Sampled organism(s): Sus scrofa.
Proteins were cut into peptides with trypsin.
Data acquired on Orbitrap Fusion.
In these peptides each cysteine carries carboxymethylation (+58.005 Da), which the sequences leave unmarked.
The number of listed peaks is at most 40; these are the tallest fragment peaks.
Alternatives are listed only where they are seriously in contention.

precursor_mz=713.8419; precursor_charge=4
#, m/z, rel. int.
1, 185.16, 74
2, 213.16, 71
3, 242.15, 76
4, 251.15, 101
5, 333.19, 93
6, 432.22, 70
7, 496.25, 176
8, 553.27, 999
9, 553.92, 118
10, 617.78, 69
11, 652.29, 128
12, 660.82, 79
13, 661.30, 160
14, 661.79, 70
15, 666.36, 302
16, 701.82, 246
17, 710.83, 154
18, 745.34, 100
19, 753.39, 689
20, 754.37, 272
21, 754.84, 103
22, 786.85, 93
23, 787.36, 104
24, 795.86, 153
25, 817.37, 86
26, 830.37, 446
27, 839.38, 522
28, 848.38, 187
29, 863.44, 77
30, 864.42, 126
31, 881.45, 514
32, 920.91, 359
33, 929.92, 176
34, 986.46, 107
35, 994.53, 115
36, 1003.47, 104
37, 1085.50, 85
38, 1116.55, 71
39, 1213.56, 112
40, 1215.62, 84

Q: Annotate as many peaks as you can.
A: 553.27 y5, 753.39 y7, 839.38 b15-18(2+), 881.45 y8, 920.91 b16-18(2+), 666.36 y6, 701.82 b12-18(2+), 848.38 b15(2+), 929.92 b16(2+), 496.25 y4, 710.83 b12(2+), 795.86 b14-18(2+), 652.29 b11-18(2+), 864.42 y8-17, 994.53 y9, 986.46 b17(2+), 251.15 b2, 745.34 b13-18(2+), 333.19 y3, 1085.50 b19-17(2+), 863.44 y8-18, 242.15 int. LQ, 432.22 y8-18(2+), 617.78 b10(2+)

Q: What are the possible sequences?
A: LHCLQNHMQASVSTSYLQSLGYSAR
P(correct): 99%

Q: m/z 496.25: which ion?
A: The signal at m/z 496.25 is annotated y4: the last 4 residues (YSAR), charge 1+.

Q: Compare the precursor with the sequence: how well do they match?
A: That is an error of +0.1 ppm, since the calculated m/z is 713.8418.

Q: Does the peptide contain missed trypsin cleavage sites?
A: Missed sites: 0.

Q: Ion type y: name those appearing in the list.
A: y3, y4, y5, y6, y7, y8 and y9.